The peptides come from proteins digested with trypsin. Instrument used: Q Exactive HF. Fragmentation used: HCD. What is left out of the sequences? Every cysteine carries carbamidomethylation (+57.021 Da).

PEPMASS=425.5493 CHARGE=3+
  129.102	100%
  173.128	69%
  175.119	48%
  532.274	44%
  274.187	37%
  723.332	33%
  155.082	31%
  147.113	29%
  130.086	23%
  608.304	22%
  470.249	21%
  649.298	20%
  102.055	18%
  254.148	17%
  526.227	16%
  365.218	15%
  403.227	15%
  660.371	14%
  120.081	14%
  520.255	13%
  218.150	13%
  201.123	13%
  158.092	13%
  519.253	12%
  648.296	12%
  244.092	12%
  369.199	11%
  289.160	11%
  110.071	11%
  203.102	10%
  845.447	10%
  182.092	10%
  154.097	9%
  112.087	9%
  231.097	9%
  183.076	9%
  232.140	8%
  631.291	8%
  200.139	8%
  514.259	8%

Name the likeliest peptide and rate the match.
QATENAKEEVR (0.99)

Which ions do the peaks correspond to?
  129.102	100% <?>
  173.128	69% <?>
  175.119	48% <y(1)>
  532.274	44% <y(4)>
  274.187	37% <y(2)>
  723.332	33% <?>
  155.082	31% <?>
  147.113	29% <?>
  130.086	23% <?>
  608.304	22% <?>
  470.249	21% <?>
  649.298	20% <?>
  102.055	18% <immonium E>
  254.148	17% <?>
  526.227	16% <b(5)-H2O>
  365.218	15% <?>
  403.227	15% <y(3)>
  660.371	14% <y(5)>
  120.081	14% <?>
  520.255	13% <?>
  218.150	13% <?>
  201.123	13% <?>
  158.092	13% <y(1)-NH3>
  519.253	12% <?>
  648.296	12% <?>
  244.092	12% <?>
  369.199	11% <?>
  289.160	11% <?>
  110.071	11% <?>
  203.102	10% <?>
  845.447	10% <y(7)>
  182.092	10% <b(2)-H2O>
  154.097	9% <?>
  112.087	9% <immonium R-NH3>
  231.097	9% <?>
  183.076	9% <b(2)-NH3>
  232.140	8% <?>
  631.291	8% <?>
  200.139	8% <?>
  514.259	8% <y(4)-H2O>

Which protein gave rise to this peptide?
Elongation factor 1-gamma (EEF1G, P26641), residues 126 to 136.

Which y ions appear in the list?
y1, y2, y3, y4, y5 and y7.